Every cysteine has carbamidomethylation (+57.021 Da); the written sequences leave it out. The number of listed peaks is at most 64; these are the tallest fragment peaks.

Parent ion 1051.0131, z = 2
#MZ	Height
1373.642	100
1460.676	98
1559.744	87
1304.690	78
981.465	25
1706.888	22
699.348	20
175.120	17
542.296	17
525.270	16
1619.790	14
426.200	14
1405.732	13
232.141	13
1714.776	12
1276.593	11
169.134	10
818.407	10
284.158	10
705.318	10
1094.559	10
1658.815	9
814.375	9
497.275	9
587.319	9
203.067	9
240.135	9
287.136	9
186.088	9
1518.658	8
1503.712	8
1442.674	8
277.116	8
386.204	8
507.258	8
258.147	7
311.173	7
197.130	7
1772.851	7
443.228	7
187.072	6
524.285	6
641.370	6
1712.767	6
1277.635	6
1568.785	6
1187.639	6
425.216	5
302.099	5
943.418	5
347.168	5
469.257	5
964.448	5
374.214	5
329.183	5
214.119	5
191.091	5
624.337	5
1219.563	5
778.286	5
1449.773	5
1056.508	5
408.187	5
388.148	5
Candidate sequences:
  GVTANVVSPGYIEDTEFFR | 99%
PTMs: none
Monoisotopic mass: 2100.0164 Da
Precursor mass error: -2.3 ppm
Backbone bonds with an ion: 14 of 18
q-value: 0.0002
Protein match: 3-oxoacyl-[acyl-carrier-protein] reductase FabG (fabG11, A0ABY3ZAR4)
Residues: 168-186
Fragment ions:
1373.64	y11
1460.68	y12
1559.74	y13
699.35	y5
175.12	y1
542.30	b6
525.27	b6-NH3
426.20	b5-NH3
1276.59	y10
1658.82	y14
814.38	y6
240.14	b3-H2O
287.14	TAN internal
186.09	AN internal
1442.67	y12-H2O
386.20	VTAN internal
258.15	b3
311.17	b4-H2O
1772.85	y15
443.23	b5
524.29	b6-H2O
641.37	b7
425.22	b5-H2O
943.42	y7
469.26	y3
329.18	b4
214.12	NV internal
624.34	b7-NH3
1219.56	y9
1056.51	y8

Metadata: Source organism: Streptomyces rimosus subsp. rimosus. Sample conditions: material: cells. Cleaved with trypsin. Instrument | Q Exactive HF. These are deconvoluted peaks, so an ion of higher charge, the precursor included, can appear at its 1+ m/z.